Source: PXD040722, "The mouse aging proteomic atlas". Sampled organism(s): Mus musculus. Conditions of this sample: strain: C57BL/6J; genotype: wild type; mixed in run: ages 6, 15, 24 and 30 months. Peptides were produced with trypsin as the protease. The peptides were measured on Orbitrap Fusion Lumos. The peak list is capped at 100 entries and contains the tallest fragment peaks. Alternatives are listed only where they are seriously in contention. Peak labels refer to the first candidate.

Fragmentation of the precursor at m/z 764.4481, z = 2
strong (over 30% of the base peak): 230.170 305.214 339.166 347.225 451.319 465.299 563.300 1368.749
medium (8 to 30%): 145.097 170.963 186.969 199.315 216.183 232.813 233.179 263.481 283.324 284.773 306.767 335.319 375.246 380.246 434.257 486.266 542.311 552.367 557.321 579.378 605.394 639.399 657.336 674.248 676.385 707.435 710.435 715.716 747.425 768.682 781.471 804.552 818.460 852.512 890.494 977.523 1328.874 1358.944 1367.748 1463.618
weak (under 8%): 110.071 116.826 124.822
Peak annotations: y1 at 451.319, y2 at 552.367, y3 at 639.399, y4 at 710.435, y5 at 781.471, y6 at 852.512, b1 at 434.257, b2 at 563.300, b3 at 676.385, b4 at 747.425, b5 at 818.460, whole tag at 305.214
Peptide candidates:
  [+304.2071]-EEIAAASTK[+304.2071] | very high
Chemical formula: C54[13C]14H116N12[15N]4O22; Calculated mass: 1526.8801 Da; Precursor error: +1.0 ppm; Explained intensity: 29%; Bonds covered: 8 of 8; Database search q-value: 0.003; Source protein: Triadin (Trdn, E9Q9K5); Residues: 425-433; Species: Mus musculus; Residues the ladder does not order: none